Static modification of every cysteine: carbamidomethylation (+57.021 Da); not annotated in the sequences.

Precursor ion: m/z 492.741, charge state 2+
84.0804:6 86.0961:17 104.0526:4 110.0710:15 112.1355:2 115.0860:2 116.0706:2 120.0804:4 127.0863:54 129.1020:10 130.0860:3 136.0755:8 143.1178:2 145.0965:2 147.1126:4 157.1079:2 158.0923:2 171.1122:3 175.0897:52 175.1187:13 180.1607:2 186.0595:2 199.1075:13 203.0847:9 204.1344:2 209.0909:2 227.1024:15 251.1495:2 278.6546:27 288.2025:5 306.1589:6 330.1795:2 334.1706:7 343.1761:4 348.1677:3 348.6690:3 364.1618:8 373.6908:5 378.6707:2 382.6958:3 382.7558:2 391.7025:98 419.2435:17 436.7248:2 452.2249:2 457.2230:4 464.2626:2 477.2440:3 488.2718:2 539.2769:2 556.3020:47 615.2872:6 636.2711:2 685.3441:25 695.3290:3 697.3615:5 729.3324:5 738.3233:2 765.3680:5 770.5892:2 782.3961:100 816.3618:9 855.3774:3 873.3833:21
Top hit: AMPEHIMR
Reliability: 0.99
Alternatives: n/a
Elemental formula: C41H69N13O11S2 | Calculated mass: 983.4681 Da | Cleavages seen: 7 of 7 | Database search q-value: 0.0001 | Neutral mass: 983.467 Da | Order not shown by the fragments: none
Ion assignments: y6 at 782.3961; y6^2 at 391.7025; a2 at 175.0897; y4 at 556.3020; y4^2 at 278.6546; y5 at 685.3441; L/I immonium at 86.0961; y3 at 419.2435; int. PE at 227.1024; H immonium at 110.0710; int. PE-CO at 199.1075; y1 at 175.1187; b2 at 203.0847; int. PEH at 364.1618; y5-H2O^2 at 334.1706; y2 at 306.1589; y6-NH3 at 765.3680; y7^2 at 457.2230; y5^2 at 343.1761; M immonium at 104.0526; int. PEHI at 477.2440; y6-H2O^2 at 382.6958; int. HI at 251.1495; y1-NH3 at 158.0923; y4-NH3 at 539.2769; int. PE-H2O at 209.0909; y1-H2O at 157.1079
Probably mixed in: LGSNYNYR [z=2] - b2 at 171.1122; y3 at 452.2249; y4 at 615.2872; y5 at 729.3324; y6 at 816.3618; y7 at 873.3833

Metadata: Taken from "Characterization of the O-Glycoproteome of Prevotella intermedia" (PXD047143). Sampled organism(s): Prevotella intermedia ATCC 25611 = DSM 20706. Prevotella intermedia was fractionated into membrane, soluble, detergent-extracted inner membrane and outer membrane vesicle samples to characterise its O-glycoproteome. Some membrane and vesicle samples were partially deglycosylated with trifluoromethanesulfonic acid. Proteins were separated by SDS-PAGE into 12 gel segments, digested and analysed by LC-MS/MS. Experimental condition: strain: ATCC 25611. Protease used: trypsin. Mass spectrometer: Orbitrap Fusion Lumos.